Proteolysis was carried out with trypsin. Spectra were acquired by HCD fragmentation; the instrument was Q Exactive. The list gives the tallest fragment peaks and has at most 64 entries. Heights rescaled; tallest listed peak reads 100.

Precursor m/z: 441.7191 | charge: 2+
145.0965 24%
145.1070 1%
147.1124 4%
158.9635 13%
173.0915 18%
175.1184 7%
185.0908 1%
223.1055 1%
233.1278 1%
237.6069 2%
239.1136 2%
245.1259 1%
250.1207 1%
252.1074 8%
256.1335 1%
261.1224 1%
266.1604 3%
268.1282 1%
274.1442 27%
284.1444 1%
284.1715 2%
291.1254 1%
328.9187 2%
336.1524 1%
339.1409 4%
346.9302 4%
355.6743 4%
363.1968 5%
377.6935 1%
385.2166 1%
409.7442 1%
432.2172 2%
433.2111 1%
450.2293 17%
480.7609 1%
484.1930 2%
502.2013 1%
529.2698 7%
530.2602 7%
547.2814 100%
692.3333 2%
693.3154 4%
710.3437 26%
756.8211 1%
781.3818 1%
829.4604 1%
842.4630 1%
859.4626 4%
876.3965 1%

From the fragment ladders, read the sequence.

The neutral mass of the precursor (m/z 441.7191, 2+) is 881.424 Da.

y series, read from the C-terminus, starting from water plus a proton (19.018):
y1 175.1184: +156.1006 = R
y3 363.1968: +188.0784 = perhaps G + M, or S + T (order unknown)
y4 450.2293: +87.0325 = S
y5 547.2814: +97.0521 = P
y6 710.3437: +163.0623 = Y
y7 781.3818: +71.0381 = A
Last y ion to MH+: 101.05 = T

We read the b series from the N-terminus, starting from a proton (1.007):
b2 173.0915: +172.0842 = perhaps A + T (order unknown)
b3 336.1524: +163.0609 = Y
b4 433.2111: +97.0587 = P

The steps fix TAYPS<gap 188.0784>R, where a mass stands for residues that they leave open.

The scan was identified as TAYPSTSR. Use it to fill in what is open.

188.0784: TS, 188.080 by calculation
Its calculated mass is 881.424 Da, and the precursor gives 881.424.

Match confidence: 0.99
Peaks accounted for:
175.1184  y1
363.1968  y3
450.2293  y4
547.2814  y5
274.1442  y5²⁺
710.3437  y6
355.6743  y6²⁺
781.3818  y7
173.0915  b2
336.1524  b3
433.2111  b4
245.1259  y2-NH3
432.2172  y4-H2O
529.2698  y5-H2O
530.2602  y5-NH3
692.3333  y6-H2O
693.3154  y6-NH3
145.0965  a2
185.0908  int. PS
233.1278  int. YP-CO
261.1224  int. YP